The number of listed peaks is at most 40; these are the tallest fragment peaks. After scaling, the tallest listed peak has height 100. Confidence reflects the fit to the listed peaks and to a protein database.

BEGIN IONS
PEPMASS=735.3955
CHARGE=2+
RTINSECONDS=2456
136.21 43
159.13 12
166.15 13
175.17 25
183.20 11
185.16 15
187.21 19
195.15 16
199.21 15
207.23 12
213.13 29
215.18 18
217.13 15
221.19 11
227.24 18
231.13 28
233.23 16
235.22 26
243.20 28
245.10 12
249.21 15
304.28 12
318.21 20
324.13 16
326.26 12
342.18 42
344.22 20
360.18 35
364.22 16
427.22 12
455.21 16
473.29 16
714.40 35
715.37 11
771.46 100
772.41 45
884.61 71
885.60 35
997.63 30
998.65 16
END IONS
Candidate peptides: {"ETELLLGPLAEER": "secure"}
Mass error: -0.6 ppm; Cleavages seen: 8 of 12; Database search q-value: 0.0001; Protein: U5 small nuclear ribonucleoprotein 200 kDa helicase (LOC551530, A0A7M7MXH7); Residues: 156-168; Observed mass: 1468.776 Da
Marked peaks:
- 175.17: y1
- 213.13: b2-H2O
- 231.13: b2
- 304.28: y2
- 342.18: b3-H2O
- 360.18: b3
- 455.21: b4-H2O
- 473.29: b4
- 714.40: y6
- 715.37: y6 M+1
- 771.46: y7
- 772.41: y7 M+1
- 884.61: y8
- 885.60: y8 M+1
- 997.63: y9
- 998.65: y9 M+1

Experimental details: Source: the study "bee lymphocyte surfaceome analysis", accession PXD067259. The analysed material came from Apis mellifera. The sample: material: hemocytes; extract: cell-surface tryptic shaving peptides. Enzymatic digestion was performed using trypsin. How were the spectra acquired? On Orbitrap Exploris 240, using HCD. Fragment m/z values are accurate only to about 0.5.